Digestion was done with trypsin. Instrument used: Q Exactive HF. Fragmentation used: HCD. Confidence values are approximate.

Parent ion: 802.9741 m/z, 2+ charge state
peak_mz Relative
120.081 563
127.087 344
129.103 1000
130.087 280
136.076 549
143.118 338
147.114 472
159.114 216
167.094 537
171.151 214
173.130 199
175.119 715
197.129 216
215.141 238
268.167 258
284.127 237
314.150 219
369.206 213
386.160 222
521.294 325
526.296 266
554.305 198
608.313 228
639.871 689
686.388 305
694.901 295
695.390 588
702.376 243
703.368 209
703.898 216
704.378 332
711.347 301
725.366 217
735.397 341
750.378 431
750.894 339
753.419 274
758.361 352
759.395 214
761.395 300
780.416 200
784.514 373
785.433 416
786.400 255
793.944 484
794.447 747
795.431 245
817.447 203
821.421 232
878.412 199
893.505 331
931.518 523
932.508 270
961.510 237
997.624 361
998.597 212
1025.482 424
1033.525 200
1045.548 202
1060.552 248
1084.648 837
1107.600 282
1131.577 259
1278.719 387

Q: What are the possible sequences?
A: VVQH(+57.02)SNVVINLIGR
Confidence: 90%
Also possible: none

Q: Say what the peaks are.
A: a2 171.151 | y1 175.119 | b5 608.313 | y11++ 639.871 | y12-H2O++ 694.901 | y12-NH3++ 695.390 | y12++ 703.898 | y13++ 753.419 | y7 784.514 | p-NH3++ 794.447 | b7 821.421 | y9 997.624 | y10 1084.648 | y11 1278.719

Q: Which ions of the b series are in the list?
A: b5 and b7.

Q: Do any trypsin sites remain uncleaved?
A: The peptide contains none.